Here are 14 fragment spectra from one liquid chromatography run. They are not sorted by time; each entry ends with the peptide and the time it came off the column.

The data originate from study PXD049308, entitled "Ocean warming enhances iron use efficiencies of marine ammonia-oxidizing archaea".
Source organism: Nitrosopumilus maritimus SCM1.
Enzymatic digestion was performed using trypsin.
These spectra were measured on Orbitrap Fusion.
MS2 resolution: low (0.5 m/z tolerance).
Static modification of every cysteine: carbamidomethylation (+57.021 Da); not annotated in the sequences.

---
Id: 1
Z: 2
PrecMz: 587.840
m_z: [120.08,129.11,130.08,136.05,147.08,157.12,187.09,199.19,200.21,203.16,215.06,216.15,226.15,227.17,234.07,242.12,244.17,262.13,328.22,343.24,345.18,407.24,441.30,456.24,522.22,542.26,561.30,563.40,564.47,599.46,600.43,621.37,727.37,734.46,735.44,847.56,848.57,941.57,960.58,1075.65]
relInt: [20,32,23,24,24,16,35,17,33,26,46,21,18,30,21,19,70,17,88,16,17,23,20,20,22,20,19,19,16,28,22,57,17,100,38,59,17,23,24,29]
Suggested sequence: VDLLIVDYPK
Estimated probability: 0.99
Matched peaks: y1-H2O (129.11), imm Y (136.05), y1 (147.08), a2 (187.09), b2 (215.06), y2-H2O (226.15), y2-NH3 (227.17), y2 (244.17), b3 (328.22), y3 (407.24), b4 (441.30), y4 (522.22), y5 (621.37), y6 (734.46), y6 iso1 (735.44), y7 (847.56), y7 iso1 (848.57), y8 (960.58), y9 (1075.65)
Eluted at 36.5 min

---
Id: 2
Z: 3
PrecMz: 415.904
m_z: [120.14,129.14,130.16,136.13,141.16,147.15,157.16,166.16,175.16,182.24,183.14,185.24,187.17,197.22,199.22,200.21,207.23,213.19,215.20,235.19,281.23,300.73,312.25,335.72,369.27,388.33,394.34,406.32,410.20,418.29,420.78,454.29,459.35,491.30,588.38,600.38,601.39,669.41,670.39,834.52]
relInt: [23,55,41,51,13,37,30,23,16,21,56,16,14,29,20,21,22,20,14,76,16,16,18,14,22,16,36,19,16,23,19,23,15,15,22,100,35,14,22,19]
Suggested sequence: QVAIPHPDLQK
Estimated probability: 0.98
Matched peaks: y1-H2O (129.14), y1 (147.15), a2 (200.21), b3-H2O (281.23), y5++ (300.73), y6++ (369.27), y3 (388.33), b4-H2O (394.34), precursor-H2O+++ (410.20), b8-H2O++ (420.78), b5-H2O (491.30), y5 (600.38), y5 iso1 (601.39), y7 (834.52)
Eluted at 16.5 min

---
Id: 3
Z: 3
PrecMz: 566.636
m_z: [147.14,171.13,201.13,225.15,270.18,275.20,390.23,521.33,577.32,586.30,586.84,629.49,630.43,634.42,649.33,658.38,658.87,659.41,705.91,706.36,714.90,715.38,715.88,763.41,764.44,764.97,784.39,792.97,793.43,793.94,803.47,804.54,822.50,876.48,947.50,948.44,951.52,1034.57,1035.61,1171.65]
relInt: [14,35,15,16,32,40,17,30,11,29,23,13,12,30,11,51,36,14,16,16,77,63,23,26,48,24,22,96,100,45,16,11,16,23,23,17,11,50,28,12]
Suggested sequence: IGVLGSHSALEIMDGAK
Estimated probability: 0.99
Matched peaks: y1 (147.14), b2 (171.13), y2-NH3 (201.13), b3 (270.18), y3 (275.20), y4 (390.23), y5 (521.33), y11-H2O++ (577.32), y11++ (586.30), y6 (634.42), y13-H2O++ (649.33), y13++ (658.38), y14-H2O++ (705.91), y14++ (714.90), y7 (763.41), y15++ (764.44), y16-NH3++ or y16-H2O++ (784.39), y16++ (792.97), b9 (822.50), y8 (876.48), y9 (947.50), y9 iso1 (948.44), y10 (1034.57), y10 iso1 (1035.61), y11 (1171.65)
Eluted at 33.4 min

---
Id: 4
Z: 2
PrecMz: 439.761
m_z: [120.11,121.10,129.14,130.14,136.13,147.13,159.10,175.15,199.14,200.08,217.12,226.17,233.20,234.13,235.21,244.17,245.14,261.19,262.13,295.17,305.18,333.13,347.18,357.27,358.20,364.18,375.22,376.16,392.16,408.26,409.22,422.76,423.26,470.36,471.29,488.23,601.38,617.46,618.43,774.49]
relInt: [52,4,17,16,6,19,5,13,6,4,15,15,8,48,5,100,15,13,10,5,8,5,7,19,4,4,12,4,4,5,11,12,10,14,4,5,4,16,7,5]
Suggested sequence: NFFIIPK
Estimated probability: 0.99
Matched peaks: imm F (120.11), y1-H2O (129.14), y1 (147.13), y2-H2O (226.17), a2 (234.13), y2 (244.17), b2 (262.13), y3 (357.27), y3 iso1 (358.20), b3-NH3 (392.16), b3 (409.22), y4 (470.36), y4 iso1 (471.29), y5 (617.46)
Eluted at 33.7 min

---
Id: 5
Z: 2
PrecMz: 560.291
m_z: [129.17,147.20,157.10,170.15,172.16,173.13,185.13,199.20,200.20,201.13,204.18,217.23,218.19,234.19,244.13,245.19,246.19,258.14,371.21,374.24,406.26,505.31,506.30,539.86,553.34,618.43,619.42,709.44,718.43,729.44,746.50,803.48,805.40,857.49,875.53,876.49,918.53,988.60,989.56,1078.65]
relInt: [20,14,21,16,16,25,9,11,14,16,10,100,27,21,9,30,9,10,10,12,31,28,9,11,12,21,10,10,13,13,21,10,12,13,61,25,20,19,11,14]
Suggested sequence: MLEQLVGDSK
Estimated probability: 0.99
Matched peaks: y1-H2O (129.17), y1 (147.20), a2 (217.23), y2 (234.19), b2 (245.19), b3 (374.24), y4 (406.26), y5 (505.31), y5 iso1 (506.30), y6 (618.43), y6 iso1 (619.42), y7-NH3 (729.44), y7 (746.50), y8-H2O (857.49), y8 (875.53), y8 iso1 (876.49), y9 (988.60), y9 iso1 (989.56)
Eluted at 19.9 min

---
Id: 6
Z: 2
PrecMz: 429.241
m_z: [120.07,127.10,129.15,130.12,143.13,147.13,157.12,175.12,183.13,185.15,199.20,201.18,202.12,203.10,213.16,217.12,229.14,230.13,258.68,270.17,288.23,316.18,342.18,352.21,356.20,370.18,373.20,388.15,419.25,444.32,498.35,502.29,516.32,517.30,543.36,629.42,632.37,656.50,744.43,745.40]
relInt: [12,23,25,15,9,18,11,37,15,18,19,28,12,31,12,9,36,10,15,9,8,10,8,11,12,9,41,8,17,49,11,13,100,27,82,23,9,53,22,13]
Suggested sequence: IDLPGGSAK
Estimated probability: 0.99
Matched peaks: y1-H2O (129.15), y1 (147.13), a2 or y2-NH3 (201.18), b2 (229.14), y6++ (258.68), y3-NH3 (288.23), b3 (342.18), y8++ (373.20), y5 (419.25), y6-H2O (498.35), y6 (516.32), y6 iso1 (517.30), y7 (629.42), y8 (744.43), y8 iso1 (745.40)
Eluted at 11.6 min

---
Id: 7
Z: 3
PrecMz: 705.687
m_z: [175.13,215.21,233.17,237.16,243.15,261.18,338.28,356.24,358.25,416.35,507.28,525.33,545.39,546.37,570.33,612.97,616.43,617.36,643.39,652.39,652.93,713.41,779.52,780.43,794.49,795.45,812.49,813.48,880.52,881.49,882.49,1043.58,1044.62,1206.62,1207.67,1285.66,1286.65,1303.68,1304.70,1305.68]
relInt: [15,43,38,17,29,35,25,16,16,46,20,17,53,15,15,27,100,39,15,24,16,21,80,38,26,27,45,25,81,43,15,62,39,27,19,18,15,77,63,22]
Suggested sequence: EILADGNVPYYTYAEGAIR
Estimated probability: 0.99
Matched peaks: y1 (175.13), a2 (215.21), b2 (243.15), b3-H2O (338.28), b3 (356.24), y4 (416.35), b5-NH3 (525.33), y5 (545.39), y5 iso1 (546.37), y6 (616.43), y6 iso1 (617.36), y11-H2O++ (643.39), y11++ (652.39), b7 (713.41), y7 (779.52), y7 iso1 (780.43), b8-H2O (794.49), b8-NH3 (795.45), b8 (812.49), b8 iso1 (813.48), y8 (880.52), y8 iso1 (881.49), y9 (1043.58), y9 iso1 (1044.62), y10 (1206.62), y10 iso1 (1207.67), y11-H2O (1285.66), y11-H2O iso1 (1286.65), y11 (1303.68), y11 iso1 (1304.70)
Eluted at 36.9 min

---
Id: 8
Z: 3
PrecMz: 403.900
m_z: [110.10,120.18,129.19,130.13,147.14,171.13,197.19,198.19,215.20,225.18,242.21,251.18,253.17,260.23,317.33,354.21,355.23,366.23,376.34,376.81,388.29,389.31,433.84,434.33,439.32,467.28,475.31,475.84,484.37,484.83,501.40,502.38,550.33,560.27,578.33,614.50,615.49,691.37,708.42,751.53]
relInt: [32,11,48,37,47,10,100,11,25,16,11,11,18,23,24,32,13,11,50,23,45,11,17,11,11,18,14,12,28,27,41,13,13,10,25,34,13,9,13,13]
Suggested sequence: ELTDHILAGLK
Estimated probability: 0.99
Matched peaks: imm H (110.10), y1-H2O (129.19), y1 (147.14), a2 (215.20), b2-H2O (225.18), y2-H2O (242.21), y5++ (251.18), y2 (260.23), y3 (317.33), y7++ (376.34), y4 (388.29), y4 iso1 (389.31), y8++ (433.84), y9++ or y5-NH3 (484.37), y5 (501.40), y5 iso1 (502.38), b5-H2O (578.33), y6 (614.50), y6 iso1 (615.49), b6-H2O (691.37), y7 (751.53)
Eluted at 28.1 min

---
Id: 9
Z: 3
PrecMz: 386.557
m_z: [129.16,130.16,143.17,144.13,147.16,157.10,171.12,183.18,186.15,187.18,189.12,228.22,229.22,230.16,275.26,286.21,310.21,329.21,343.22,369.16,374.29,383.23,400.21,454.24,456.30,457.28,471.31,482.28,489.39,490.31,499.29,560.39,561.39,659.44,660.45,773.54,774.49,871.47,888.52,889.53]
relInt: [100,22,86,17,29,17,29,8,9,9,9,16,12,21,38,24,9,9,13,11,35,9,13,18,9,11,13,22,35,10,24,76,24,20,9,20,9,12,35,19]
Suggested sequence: VGLDNVADVKK
Estimated probability: 0.99
Matched peaks: a2 or y1-H2O (129.16), y1 (147.16), b2 (157.10), y2 (275.26), y3 (374.29), y4-H2O (471.31), b5-NH3 (482.28), y4 (489.39), y4 iso1 (490.31), b5 (499.29), y5 (560.39), y5 iso1 (561.39), y6 (659.44), y6 iso1 (660.45), y7 (773.54), y7 iso1 (774.49), y8-NH3 (871.47), y8 (888.52), y8 iso1 (889.53)
Eluted at 12.2 min

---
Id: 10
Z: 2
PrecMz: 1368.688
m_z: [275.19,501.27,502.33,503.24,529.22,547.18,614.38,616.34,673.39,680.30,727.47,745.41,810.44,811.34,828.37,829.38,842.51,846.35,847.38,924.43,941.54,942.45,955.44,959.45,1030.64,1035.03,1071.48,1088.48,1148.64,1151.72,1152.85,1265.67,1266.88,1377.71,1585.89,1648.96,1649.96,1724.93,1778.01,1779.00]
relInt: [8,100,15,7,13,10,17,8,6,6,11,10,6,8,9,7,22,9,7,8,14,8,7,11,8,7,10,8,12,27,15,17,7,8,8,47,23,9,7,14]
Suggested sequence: LDDANSTEIEPNTANPIVDLLPEQK
Estimated probability: 0.99
Matched peaks: y2 (275.19), y4 (501.27), y4 iso1 (502.33), b5 (529.22), y5 (614.38), b6 (616.34), y6 (727.47), b8-H2O (828.37), y7 (842.51), b8 (846.35), y8-NH3 (924.43), y8 (941.54), b9 (959.45), b10-NH3 (1071.48), b10 (1088.48), y10 (1151.72), y10 iso1 (1152.85), y11 (1265.67), b15 (1585.89), y15 (1648.96), y15 iso1 (1649.96), y16 (1778.01)
Eluted at 41.8 min

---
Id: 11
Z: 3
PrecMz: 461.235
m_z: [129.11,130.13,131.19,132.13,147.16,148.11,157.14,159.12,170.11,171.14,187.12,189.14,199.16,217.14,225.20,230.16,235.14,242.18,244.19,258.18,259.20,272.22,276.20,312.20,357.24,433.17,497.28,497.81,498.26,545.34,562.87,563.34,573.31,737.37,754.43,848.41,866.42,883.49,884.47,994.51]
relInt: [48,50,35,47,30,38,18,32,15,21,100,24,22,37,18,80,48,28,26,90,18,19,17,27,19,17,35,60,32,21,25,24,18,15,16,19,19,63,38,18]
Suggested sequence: AWLQENNHLEK
Estimated probability: 0.99
Matched peaks: y1-H2O (129.11), y1 (147.16), imm W (159.12), a2 (230.16), b2 (258.18), y2 (276.20), b8++ (497.28), y9++ (562.87), y6-NH3 (737.37), y6 (754.43), y7-NH3 (866.42), y7 (883.49), y7 iso1 (884.47), y8-NH3 (994.51)
Eluted at 15.0 min

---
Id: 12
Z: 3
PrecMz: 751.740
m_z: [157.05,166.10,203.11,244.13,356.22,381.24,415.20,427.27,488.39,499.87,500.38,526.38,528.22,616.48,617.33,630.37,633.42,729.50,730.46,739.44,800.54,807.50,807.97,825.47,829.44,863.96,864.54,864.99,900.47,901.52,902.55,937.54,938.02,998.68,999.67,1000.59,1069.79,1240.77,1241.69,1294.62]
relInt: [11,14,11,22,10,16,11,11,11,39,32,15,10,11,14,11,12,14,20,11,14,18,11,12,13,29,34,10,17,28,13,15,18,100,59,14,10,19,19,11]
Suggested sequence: SDIDEGIVAIGNAPTALQEVIK
Estimated probability: 0.99
Matched peaks: b2 (203.11), b8++ (415.20), y4 (488.39), y9++ (499.87), y5 (616.48), b6 (617.33), y6 (729.50), b7 (730.46), y7 (800.54), b8 (829.44), b9 (900.47), y8 (901.52), y8 iso1 (902.55), y9 (998.68), y9 iso1 (999.67), y10 (1069.79), y12 (1240.77), y12 iso1 (1241.69)
Eluted at 47.8 min

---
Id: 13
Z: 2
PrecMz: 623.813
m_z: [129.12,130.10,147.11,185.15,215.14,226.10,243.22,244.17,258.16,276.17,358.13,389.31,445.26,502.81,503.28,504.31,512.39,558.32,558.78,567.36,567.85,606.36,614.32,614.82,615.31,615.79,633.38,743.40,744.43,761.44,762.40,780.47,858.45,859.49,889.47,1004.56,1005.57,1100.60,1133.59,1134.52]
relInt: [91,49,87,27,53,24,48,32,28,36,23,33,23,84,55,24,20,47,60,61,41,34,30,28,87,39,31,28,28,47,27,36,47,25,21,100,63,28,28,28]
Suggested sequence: IEDKQEDLEK
Estimated probability: 0.99
Matched peaks: y1-H2O (129.12), y1 (147.11), a2 (215.14), b2 (243.22), y2-H2O (258.16), y2 (276.17), b3 (358.13), y3 (389.31), y7++ (445.26), y8++ (502.81), y4 (504.31), y9++ (567.36), b5 (614.32), precursor-H2O++ (614.82), y5 (633.38), b6 (743.40), y6 (761.44), y6 iso1 (762.40), b7 (858.45), b7 iso1 (859.49), y7 (889.47), y8 (1004.56), y8 iso1 (1005.57), b9 (1100.60), y9 (1133.59)
Eluted at 5.2 min

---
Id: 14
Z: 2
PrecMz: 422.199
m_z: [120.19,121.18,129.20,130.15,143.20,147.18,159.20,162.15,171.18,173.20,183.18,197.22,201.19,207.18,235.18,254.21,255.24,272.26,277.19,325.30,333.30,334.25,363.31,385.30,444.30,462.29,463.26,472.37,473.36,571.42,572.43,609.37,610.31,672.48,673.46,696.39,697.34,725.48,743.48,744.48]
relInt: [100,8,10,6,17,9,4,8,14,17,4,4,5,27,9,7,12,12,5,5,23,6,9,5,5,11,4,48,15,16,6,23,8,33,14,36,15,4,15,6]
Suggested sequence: FSFEGEK
Estimated probability: 0.99
Matched peaks: y1-H2O (129.20), y1 (147.18), a2 (207.18), b2 (235.18), y3 (333.30), y4-H2O (444.30), y4 (462.29), y4 iso1 (463.26), y5 (609.37), y5 iso1 (610.31), y6 (696.39)
Eluted at 15.2 min